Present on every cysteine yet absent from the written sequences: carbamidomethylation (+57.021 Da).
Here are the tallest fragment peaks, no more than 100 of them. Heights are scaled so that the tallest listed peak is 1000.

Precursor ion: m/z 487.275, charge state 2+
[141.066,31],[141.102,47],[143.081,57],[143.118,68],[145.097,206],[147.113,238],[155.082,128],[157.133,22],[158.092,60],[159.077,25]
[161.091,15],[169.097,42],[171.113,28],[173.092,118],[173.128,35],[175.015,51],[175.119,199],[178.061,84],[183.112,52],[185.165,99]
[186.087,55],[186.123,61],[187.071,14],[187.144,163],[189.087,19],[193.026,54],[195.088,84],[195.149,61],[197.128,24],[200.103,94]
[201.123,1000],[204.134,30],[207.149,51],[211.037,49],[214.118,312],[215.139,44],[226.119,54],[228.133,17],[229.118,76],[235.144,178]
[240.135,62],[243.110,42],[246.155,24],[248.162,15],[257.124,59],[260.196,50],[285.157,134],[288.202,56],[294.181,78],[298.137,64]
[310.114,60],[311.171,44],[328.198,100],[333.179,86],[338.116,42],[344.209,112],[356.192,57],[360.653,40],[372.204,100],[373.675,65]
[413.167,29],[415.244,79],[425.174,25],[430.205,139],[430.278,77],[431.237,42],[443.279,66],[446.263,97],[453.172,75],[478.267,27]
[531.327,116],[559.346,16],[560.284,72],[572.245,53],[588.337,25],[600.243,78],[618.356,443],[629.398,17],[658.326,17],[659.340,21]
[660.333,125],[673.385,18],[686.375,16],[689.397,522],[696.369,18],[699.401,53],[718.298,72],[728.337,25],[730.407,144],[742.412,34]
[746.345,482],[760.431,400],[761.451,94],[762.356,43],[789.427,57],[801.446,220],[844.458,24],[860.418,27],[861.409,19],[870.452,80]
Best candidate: GGVAASTLAAR
Match probability: 0.99
Calculated monoisotopic mass: 972.5352 Da
Matched intensity: 29%
Bond coverage: 7 of 10
Protein: Prion-like-(Q/N-rich)-domain-bearing protein (pqn-53, Q21793)
Precursor neutral mass: 972.535 Da
Order not shown by the fragments: G1-V3, L8-A9
Peak assignments:
* 175.119 = y1
* 246.155 = y2
* 430.278 = y4
* 531.327 = y5
* 618.356 = y6
* 689.397 = y7
* 760.431 = y8
* 214.118 = b3
* 285.157 = b4
* 356.192 = b5
* 158.092 = y1-NH3
* 742.412 = y8-H2O
* 372.204 = y8-NH3^2
* 186.123 = a3
* 328.198 = a5
* 478.267 = p-H2O^2
* 228.133 = int(GVA)

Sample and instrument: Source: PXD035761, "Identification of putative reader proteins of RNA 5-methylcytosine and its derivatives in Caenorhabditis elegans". Taxon: Caenorhabditis elegans. RNA pulldown study to find proteins that read 5-methylcytosine (m5C) and its oxidised derivatives (hm5C, hm5Cm, f5C) in C. elegans. Biotinylated RNA baits carrying modified cytosines in single-strand, double-strand and loop contexts were incubated with whole-worm lysates from gravid adults, with beads-only and unmodified-C baits as controls, in biological triplicate. Sample details: material: whole worm lysate, RNA bait pulldown; time: gravid adult; medium: NGM plates with E. coli HB101. Proteins were subjected to digestion with trypsin. The mass spectrometer used for acquisition was Q Exactive. Charge deconvolution was applied to those fragments whose charge was readable.